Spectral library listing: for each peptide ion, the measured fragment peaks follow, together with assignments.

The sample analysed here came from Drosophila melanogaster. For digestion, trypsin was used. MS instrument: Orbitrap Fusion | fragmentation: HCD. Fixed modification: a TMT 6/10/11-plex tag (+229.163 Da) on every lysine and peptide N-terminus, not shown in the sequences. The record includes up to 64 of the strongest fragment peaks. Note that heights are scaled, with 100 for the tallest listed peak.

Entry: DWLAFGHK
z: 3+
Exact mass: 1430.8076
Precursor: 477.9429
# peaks
mz 120.081 intens 52 [imm. F]
mz 156.077 intens 4
mz 159.092 intens 6 [imm. W]
mz 167.093 intens 8 [int. GH-28]
mz 178.061 intens 4
mz 188.160 intens 2
mz 191.118 intens 3 [int. AF-28]
mz 195.088 intens 9 [int. GH]
mz 198.128 intens 5
mz 213.098 intens 3
mz 219.113 intens 2 [int. AF]
mz 230.170 intens 42 [cleaved tag]
mz 234.168 intens 2
mz 247.196 intens 1
mz 248.165 intens 3
mz 248.181 intens 3
mz 252.144 intens 8
mz 257.171 intens 48 [y2^2]
mz 266.142 intens 2
mz 268.163 intens 7
mz 272.176 intens 2 [int. WL-28]
mz 273.212 intens 4
mz 285.681 intens 17 [y3^2]
mz 300.173 intens 3 [int. WL]
mz 308.686 intens 11
mz 313.243 intens 2
mz 330.270 intens 2
mz 331.254 intens 3
mz 342.155 intens 2 [int. FGH]
mz 345.197 intens 47 [b1]
mz 355.208 intens 2
mz 358.160 intens 2
mz 359.215 intens 6 [y4^2]
mz 359.248 intens 3 [y1-17]
mz 362.223 intens 4
mz 375.271 intens 2
mz 376.275 intens 100 [y1]
mz 386.259 intens 2
mz 394.734 intens 2 [y5^2]
mz 402.218 intens 2
mz 419.245 intens 6
mz 487.307 intens 3
mz 491.302 intens 2
mz 495.833 intens 2
mz 503.281 intens 23 [a2]
mz 504.334 intens 2
mz 513.334 intens 28 [y2]
mz 515.302 intens 4
mz 530.272 intens 2
mz 531.276 intens 81 [b2]
mz 535.318 intens 2
mz 562.339 intens 2
mz 570.355 intens 43 [y3]
mz 616.365 intens 18 [a3]
mz 644.360 intens 81 [b3]
mz 668.359 intens 2
mz 687.402 intens 8 [a4]
mz 715.397 intens 63 [b4]
mz 717.425 intens 15 [y4]
mz 788.461 intens 8 [y5]
mz 834.470 intens 5 [a5]
mz 862.466 intens 8 [b5]
mz 891.492 intens 2 [a6]
mz 919.487 intens 11 [b6]
Confidence in the match: 99%

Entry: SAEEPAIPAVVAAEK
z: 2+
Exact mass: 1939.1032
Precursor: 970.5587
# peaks
mz 141.102 intens 3 [int. PA-28]
mz 169.097 intens 16 [int. PA]
mz 176.159 intens 3
mz 188.159 intens 3
mz 230.170 intens 55 [cleaved tag]
mz 240.170 intens 2
mz 268.165 intens 16 [int. PAV]
mz 282.181 intens 5 [int. PAI]
mz 289.207 intens 7 [a1]
mz 317.202 intens 20 [b1]
mz 339.202 intens 3
mz 339.238 intens 4
mz 360.244 intens 9 [a2]
mz 367.233 intens 9 [int. PAVV]
mz 376.275 intens 38 [y1]
mz 388.239 intens 19 [b2]
mz 410.239 intens 3
mz 410.275 intens 2
mz 438.270 intens 7 [int. PAVVA]
mz 450.270 intens 2 [y7-17^2]
mz 487.307 intens 2 [y2-18]
mz 489.286 intens 17 [a3]
mz 505.318 intens 23 [y2]
mz 509.308 intens 5 [int. PAVVAA]
mz 517.281 intens 60 [b3]
mz 549.339 intens 4 [int. PAIPAV]
mz 576.355 intens 31 [y3]
mz 618.329 intens 35 [a4]
mz 628.313 intens 3 [b4-18]
mz 638.350 intens 4
mz 645.321 intens 3
mz 646.324 intens 94 [b4]
mz 647.392 intens 35 [y4]
mz 743.377 intens 23 [b5]
mz 746.460 intens 26 [y5]
mz 784.456 intens 3
mz 786.419 intens 27 [a6]
mz 796.404 intens 3 [b6-18]
mz 813.415 intens 2
mz 814.414 intens 96 [b6]
mz 845.529 intens 10 [y6]
mz 855.492 intens 2
mz 856.493 intens 5
mz 858.500 intens 3
mz 881.492 intens 2
mz 899.503 intens 28 [a7]
mz 909.487 intens 4 [b7-18]
mz 916.566 intens 5 [y7]
mz 926.497 intens 2
mz 927.498 intens 72 [b7]
mz 961.553 intens 3 [precursor-18^2]
mz 962.055 intens 4 [precursor-18^2 iso1]
mz 995.608 intens 3 [y8-18]
mz 1012.616 intens 3
mz 1013.618 intens 100 [y8]
mz 1095.587 intens 7 [b9]
mz 1126.701 intens 7 [y9]
mz 1194.656 intens 5 [b10]
mz 1197.739 intens 3 [y10]
mz 1293.721 intens 4 [b11]
mz 1294.793 intens 22 [y11]
mz 1364.761 intens 2 [b12]
mz 1423.834 intens 3 [y12]
mz 1782.982 intens 4
Confidence in the match: 99%

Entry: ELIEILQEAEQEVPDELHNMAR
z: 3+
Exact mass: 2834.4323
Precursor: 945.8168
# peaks
mz 120.081 intens 7
mz 175.119 intens 8 [y1]
mz 201.087 intens 7 [int. EA]
mz 213.087 intens 8 [int. PD]
mz 230.113 intens 4 [int. QE-28]
mz 230.170 intens 26 [cleaved tag]
mz 240.097 intens 16 [int. QE-18]
mz 241.081 intens 13
mz 242.150 intens 12 [int. LQ]
mz 248.180 intens 9
mz 258.108 intens 24 [int. QE]
mz 312.118 intens 5
mz 329.145 intens 8 [int. QEA]
mz 342.129 intens 9 [int. PDE]
mz 359.212 intens 11 [b1]
mz 371.192 intens 4 [y6^2]
mz 376.275 intens 16
mz 414.256 intens 9
mz 444.301 intens 5 [a2]
mz 455.213 intens 4 [int. PDEL]
mz 470.799 intens 9
mz 472.296 intens 22 [b2]
mz 477.322 intens 6
mz 491.238 intens 9 [y4]
mz 541.755 intens 5 [y9^2]
mz 542.256 intens 7
mz 557.385 intens 4 [a3]
mz 564.275 intens 5
mz 565.805 intens 4
mz 585.379 intens 24 [b3]
mz 592.272 intens 6 [int. PDELH]
mz 599.348 intens 4
mz 599.849 intens 5
mz 611.270 intens 5 [y5-17]
mz 628.297 intens 13 [y5]
mz 633.413 intens 12
mz 686.428 intens 7 [a4]
mz 706.313 intens 6 [int. PDELHN]
mz 714.422 intens 100 [b4]
mz 741.381 intens 10 [y6]
mz 744.408 intens 4
mz 746.497 intens 4
mz 799.512 intens 5 [a5]
mz 827.506 intens 77 [b5]
mz 870.424 intens 22 [y7]
mz 874.554 intens 4
mz 940.590 intens 37 [b6]
mz 957.616 intens 5
mz 985.449 intens 7 [y8]
mz 1031.534 intens 5
mz 1049.546 intens 5
mz 1066.480 intens 4
mz 1068.649 intens 11 [b7]
mz 1069.652 intens 11 [b7 iso1]
mz 1082.502 intens 60 [y9]
mz 1148.613 intens 4
mz 1181.574 intens 9 [y10]
mz 1197.690 intens 9 [b8]
mz 1268.723 intens 4 [b9]
mz 1310.612 intens 7 [y11]
mz 1311.615 intens 7 [y11 iso1]
mz 1397.766 intens 4 [b10]
mz 1422.651 intens 4
mz 1438.669 intens 4 [y12]
Confidence in the match: 99%